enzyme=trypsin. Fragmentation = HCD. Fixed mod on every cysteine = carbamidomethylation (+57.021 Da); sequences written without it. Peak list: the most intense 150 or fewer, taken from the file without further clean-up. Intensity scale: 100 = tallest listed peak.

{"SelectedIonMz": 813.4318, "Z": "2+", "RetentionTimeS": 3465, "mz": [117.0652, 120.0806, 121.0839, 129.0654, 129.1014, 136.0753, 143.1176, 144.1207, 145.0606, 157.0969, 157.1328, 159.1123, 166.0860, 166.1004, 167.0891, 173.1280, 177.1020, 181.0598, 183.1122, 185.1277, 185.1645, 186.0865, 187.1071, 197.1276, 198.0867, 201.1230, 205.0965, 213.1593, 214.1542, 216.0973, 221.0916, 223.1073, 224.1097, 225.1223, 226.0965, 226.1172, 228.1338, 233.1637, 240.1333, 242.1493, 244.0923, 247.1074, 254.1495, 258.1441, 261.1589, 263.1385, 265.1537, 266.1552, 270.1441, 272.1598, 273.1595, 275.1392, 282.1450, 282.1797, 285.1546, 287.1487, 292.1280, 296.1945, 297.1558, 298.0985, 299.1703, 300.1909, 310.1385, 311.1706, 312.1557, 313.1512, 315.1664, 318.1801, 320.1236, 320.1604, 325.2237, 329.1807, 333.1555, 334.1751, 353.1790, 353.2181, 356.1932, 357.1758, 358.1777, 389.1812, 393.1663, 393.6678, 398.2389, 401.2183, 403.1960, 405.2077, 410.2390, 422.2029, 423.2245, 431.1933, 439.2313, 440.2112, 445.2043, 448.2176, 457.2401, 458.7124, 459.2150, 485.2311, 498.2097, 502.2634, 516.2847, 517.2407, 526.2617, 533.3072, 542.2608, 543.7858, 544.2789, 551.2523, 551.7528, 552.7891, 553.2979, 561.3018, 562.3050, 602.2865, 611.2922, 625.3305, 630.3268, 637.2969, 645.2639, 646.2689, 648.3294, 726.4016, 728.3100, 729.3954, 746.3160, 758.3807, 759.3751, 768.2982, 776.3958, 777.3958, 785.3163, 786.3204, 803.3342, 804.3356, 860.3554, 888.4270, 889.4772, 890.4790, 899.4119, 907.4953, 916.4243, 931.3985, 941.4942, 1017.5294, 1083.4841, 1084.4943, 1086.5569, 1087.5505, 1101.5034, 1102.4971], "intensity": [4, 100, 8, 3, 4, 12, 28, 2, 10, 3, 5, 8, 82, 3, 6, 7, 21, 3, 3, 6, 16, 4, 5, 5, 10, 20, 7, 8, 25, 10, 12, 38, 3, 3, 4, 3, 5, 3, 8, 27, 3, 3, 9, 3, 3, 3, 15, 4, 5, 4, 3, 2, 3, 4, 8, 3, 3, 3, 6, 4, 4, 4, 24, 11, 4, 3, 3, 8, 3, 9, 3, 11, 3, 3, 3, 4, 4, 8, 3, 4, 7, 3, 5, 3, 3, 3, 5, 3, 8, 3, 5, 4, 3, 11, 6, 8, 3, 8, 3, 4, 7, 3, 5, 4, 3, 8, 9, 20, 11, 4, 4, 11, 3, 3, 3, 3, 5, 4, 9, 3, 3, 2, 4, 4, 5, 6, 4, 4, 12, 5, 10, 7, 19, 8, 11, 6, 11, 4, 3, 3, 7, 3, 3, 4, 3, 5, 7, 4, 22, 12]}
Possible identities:
1. YGVQLSQIQSVISGF | 0.99
Modifications: none | Chemical formula: C74H116N18O23 | Error: +1.8 ppm | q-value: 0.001 | Neutral mass: 1624.849 Da
Explained peaks: 120.0806 is immonium F, 166.0860 is y1, 223.1073 is y2, 310.1385 is y3, 776.3958 is b7, 221.0916 is b2, 136.0753 is immonium Y, 448.2176 is b4, 889.4772 is b8, 561.3018 is b5, 311.1706 is QLS-H2O internal, 329.1807 is QLS internal, 320.1604 is b3, 544.2789 is b5-NH3, 423.2245 is y4, 240.1333 is ISG-H2O internal, 285.1546 is GVQ internal, 121.0839 is immonium F+i, 1086.5569 is b10-H2O, 205.0965 is y2-H2O, 758.3807 is b7-H2O, 167.0891 is y1+i, 297.1558 is QSV-H2O internal, 457.2401 is QLSQ internal, 630.3268 is b6-H2O, 777.3958 is b7+i, 398.2389 is GVQL internal, 533.3072 is a5, 890.4790 is b8+i, 300.1909 is SVI internal, 1017.5294 is b9, 282.1797 is SVI-H2O internal, 562.3050 is b5+i, 431.1933 is b4-NH3, 292.1280 is y3-H2O, 224.1097 is y2+i, 648.3294 is b6, 258.1441 is ISG internal, 405.2077 is y4-H2O, 315.1664 is QSV internal